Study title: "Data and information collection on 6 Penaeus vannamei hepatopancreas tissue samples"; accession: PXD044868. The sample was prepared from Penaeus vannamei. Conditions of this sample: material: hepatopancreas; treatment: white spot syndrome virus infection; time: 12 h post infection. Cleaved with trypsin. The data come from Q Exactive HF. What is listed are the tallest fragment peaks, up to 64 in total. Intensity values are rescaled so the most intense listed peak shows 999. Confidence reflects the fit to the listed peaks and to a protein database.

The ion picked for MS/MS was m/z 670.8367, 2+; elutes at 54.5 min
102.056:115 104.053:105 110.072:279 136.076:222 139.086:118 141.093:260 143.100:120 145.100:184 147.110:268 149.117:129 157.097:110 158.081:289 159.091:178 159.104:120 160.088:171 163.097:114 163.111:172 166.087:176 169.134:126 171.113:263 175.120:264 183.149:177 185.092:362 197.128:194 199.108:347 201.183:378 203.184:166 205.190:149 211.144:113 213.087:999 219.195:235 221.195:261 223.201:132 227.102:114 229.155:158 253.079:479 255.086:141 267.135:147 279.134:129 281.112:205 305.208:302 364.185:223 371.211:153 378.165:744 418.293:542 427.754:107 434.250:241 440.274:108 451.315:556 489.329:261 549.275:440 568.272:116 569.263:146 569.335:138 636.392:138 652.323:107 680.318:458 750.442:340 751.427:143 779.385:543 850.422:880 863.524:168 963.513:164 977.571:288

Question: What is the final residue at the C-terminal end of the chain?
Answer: F, that is, phenylalanine.

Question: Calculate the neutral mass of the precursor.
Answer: Computed: 1339.659 Da. Method: (m/z − 1.00728) × 2.

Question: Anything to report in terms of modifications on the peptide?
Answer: Yes. Modification(s): an iTRAQ 8-plex tag on the N-terminus.

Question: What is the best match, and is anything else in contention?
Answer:
* (+304.21)-EDMVALPDF	near certain, 99%

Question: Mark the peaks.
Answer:
y1: 166.087
y2: 281.112
y3: 378.165
b1: 434.250
b2: 549.275
b3: 680.318
b4: 779.385
b5: 850.422
b6: 963.513
a3: 652.323
imm E: 102.056
imm M: 104.053
whole tag: 305.208

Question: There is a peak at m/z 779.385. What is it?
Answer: For m/z 779.385, the assignment is b4: the first 4 residues (EDMV), charge 1+.